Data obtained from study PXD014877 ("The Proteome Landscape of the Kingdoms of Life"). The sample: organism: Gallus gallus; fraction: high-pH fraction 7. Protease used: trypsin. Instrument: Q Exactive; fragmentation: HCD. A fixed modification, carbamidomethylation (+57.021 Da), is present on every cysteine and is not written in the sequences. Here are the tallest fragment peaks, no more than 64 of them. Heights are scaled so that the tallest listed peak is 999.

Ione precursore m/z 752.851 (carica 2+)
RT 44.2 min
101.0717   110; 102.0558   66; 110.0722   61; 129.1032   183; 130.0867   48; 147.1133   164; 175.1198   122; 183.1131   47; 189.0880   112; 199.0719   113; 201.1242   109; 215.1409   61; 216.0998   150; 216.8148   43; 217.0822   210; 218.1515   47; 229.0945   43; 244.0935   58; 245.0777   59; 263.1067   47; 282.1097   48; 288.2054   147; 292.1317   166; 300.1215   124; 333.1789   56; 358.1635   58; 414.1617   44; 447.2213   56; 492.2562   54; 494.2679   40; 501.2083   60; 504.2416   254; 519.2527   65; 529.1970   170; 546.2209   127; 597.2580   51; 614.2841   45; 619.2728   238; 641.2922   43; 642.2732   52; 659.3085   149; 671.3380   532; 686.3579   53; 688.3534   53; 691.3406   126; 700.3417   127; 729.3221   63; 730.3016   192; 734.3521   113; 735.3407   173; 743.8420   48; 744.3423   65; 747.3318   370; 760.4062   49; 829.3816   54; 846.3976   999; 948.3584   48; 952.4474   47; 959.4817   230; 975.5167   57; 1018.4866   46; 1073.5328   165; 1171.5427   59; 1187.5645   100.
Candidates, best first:
1. DTTNNIVQDGNGEK [0.90]
Matched intensity: 63%; Bond coverage: 11 of 13; Species: Gallus gallus; Residues the ladder does not order: D1-T2, G12-E13
Interpreted peaks:
101.0717   110 <immonium Q>; 102.0558   66 <immonium E>; 110.0722   61 <none>; 129.1032   183 <y(1)-H2O+>; 130.0867   48 <y(1)-NH3+>; 147.1133   164 <y(1)+>; 175.1198   122 <none>; 183.1131   47 <none>; 189.0880   112 <a(2)+>; 199.0719   113 <b(2)-H2O+>; 201.1242   109 <none>; 215.1409   61 <none>; 216.0998   150 <int. TN>; 216.8148   43 <none>; 217.0822   210 <b(2)+>; 218.1515   47 <none>; 229.0945   43 <int. NN>; 244.0935   58 <int. QD>; 245.0777   59 <none>; 263.1067   47 <none>; 282.1097   48 <none>; 288.2054   147 <none>; 292.1317   166 <none>; 300.1215   124 <b(3)-H2O+>; 333.1789   56 <y(3)+>; 358.1635   58 <none>; 414.1617   44 <b(4)-H2O+>; 447.2213   56 <y(4)+>; 492.2562   54 <none>; 494.2679   40 <none>; 501.2083   60 <none>; 504.2416   254 <y(5)+>; 519.2527   65 <none>; 529.1970   170 <b(5)-NH3+>; 546.2209   127 <b(5)+>; 597.2580   51 <none>; 614.2841   45 <none>; 619.2728   238 <y(6)+>; 641.2922   43 <b(6)-H2O+>; 642.2732   52 <b(6)-NH3+>; 659.3085   149 <b(6)+>; 671.3380   532 <none>; 686.3579   53 <none>; 688.3534   53 <none>; 691.3406   126 <none>; 700.3417   127 <none>; 729.3221   63 <y(7)-H2O+>; 730.3016   192 <y(7)-NH3+>; 734.3521   113 <none>; 735.3407   173 <none>; 743.8420   48 <precursor-H2O++>; 744.3423   65 <precursor-NH3++>; 747.3318   370 <y(7)+>; 760.4062   49 <none>; 829.3816   54 <y(8)-NH3+>; 846.3976   999 <y(8)+>; 948.3584   48 <none>; 952.4474   47 <none>; 959.4817   230 <y(9)+>; 975.5167   57 <none>; 1018.4866   46 <none>; 1073.5328   165 <y(10)+>; 1171.5427   59 <none>; 1187.5645   100 <y(11)+>.